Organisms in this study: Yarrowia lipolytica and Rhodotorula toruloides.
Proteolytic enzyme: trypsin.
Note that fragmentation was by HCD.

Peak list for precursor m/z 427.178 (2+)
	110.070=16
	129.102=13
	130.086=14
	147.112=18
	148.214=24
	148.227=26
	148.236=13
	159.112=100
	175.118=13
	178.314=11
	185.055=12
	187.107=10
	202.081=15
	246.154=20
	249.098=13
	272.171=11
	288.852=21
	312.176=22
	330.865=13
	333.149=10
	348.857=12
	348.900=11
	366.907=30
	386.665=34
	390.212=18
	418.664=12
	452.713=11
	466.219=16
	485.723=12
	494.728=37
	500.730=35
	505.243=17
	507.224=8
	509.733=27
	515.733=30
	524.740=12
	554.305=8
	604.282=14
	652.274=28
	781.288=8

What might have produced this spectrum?
SNM(+15.99)DGWK
Probability correct: 0.98

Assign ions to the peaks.
147.112	y1
390.212	y3
505.243	y4
652.274	y5
202.081	b2
129.102	y1-H2O
130.086	y1-NH3
185.055	b2-NH3
418.664	p-NH3²⁺

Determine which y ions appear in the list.
y1, y3, y4 and y5.

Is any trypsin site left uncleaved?
None present.

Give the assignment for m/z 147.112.
For m/z 147.112, the assignment is y1: the last residue (K), charge 1+.

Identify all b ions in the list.
b2.